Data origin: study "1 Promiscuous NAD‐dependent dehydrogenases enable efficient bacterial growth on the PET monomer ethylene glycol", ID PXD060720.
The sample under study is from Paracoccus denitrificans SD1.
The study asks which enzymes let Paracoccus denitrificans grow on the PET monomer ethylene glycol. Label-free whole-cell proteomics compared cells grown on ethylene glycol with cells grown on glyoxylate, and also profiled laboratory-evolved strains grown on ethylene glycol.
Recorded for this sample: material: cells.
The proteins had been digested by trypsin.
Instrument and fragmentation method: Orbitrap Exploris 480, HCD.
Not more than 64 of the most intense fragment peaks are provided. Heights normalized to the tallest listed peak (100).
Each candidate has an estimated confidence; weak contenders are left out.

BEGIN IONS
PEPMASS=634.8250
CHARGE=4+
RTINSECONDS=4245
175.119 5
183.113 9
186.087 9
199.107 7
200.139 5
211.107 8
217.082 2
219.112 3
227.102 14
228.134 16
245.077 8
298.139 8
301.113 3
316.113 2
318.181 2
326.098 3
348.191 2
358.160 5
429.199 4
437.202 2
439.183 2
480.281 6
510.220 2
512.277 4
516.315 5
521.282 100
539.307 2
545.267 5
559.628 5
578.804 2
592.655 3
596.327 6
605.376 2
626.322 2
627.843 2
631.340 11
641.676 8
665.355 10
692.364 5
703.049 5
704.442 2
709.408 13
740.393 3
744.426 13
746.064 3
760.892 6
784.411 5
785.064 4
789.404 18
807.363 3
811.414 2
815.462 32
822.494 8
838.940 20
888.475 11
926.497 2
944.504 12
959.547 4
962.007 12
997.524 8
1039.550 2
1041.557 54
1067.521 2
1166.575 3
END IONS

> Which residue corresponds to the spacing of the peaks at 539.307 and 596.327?
The separation is 57.020, consistent with glycine (G) at residue mass 57.021.

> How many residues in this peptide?
Its length is 23 residues.

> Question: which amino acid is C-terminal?
Arginine (R).

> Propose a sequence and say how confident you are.
NADELAFVVGHEASHHILGHINR [secure, 99%]

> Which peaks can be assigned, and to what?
{"y15²⁺": 838.940, "y14²⁺": 789.404, "y6": 709.408, "y17²⁺": 962.007, "y16²⁺": 888.475, "y18³⁺": 665.355, "b2": 186.087, "y17³⁺": 641.676, "y18²⁺": 997.524, "y7": 822.494, "y5": 596.327, "y13²⁺": 760.892, "y8²⁺": 480.281, "int DEL": 358.160, "y19³⁺": 703.049, "y15³⁺": 559.628, "y12²⁺": 692.364, "y1": 175.119, "y21³⁺": 784.411, "int ADEL": 429.199, "y8": 959.547, "y16³⁺": 592.655, "b3": 301.113, "y20³⁺": 746.064, "int AFV": 318.181, "y11²⁺": 627.843, "y4": 539.307, "int ADE": 316.113}
Further peaks fit a co-eluting peptide: LNPEALDELVR (2+), giving b2 228.134, y4 516.315, y5 631.340, y6 744.426, y7 815.462, y8 944.504, y9 1041.557